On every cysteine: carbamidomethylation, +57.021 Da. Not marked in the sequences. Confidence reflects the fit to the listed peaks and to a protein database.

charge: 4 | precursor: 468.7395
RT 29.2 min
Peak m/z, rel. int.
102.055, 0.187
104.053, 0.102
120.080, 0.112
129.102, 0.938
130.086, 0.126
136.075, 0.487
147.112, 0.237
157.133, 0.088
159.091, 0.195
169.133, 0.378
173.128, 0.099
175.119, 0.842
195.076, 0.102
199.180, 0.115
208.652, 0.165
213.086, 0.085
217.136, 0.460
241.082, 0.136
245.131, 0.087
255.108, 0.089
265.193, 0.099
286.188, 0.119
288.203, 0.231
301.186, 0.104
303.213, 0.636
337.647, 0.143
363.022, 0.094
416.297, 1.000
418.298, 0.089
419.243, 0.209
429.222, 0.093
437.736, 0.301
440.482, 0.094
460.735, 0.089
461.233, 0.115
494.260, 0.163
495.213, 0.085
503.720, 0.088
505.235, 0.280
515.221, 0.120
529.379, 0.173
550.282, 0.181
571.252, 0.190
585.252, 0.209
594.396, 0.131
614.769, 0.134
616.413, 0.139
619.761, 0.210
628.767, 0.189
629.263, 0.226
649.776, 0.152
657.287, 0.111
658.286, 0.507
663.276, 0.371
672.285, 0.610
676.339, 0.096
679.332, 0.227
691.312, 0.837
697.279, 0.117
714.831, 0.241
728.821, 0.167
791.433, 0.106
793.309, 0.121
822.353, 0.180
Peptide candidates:
* DRENYDRGYSSLLKR (0.99)
PTMs: none
Chemical formula: C79H126N26O27
Calculated mass: 1870.9286 Da
Explained intensity: 42%
Bond coverage: 9 of 14
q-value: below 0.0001
Protein: Probable ATP-dependent RNA helicase DDX5 (DDX5, P17844)
Protein positions: 510-524
Species: Homo sapiens
Order not shown by the fragments: D1-N4, Y5-D6, R7-G8
Ions assigned:
y3	416.30
y1	175.12
y2	303.21
b11^2	672.29
imm Y	136.08
b11-H2O^2	663.28
b10^2 isotope	629.26
b10-H2O^2	619.76
b9^2	585.25
b10^2	628.77
imm E	102.06
y4	529.38
b12^2	728.82
y3^2	208.65
y5	616.41
b6	793.31
b4	515.22
y2-NH3	286.19
y4^2	265.19
b2-NH3	255.11
b8^2	503.72

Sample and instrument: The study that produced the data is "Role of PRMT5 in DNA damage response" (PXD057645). Taxon: Homo sapiens. The enzyme used for digestion was trypsin. The fragmentation method was HCD, and the measurements were made on Orbitrap Exploris 240.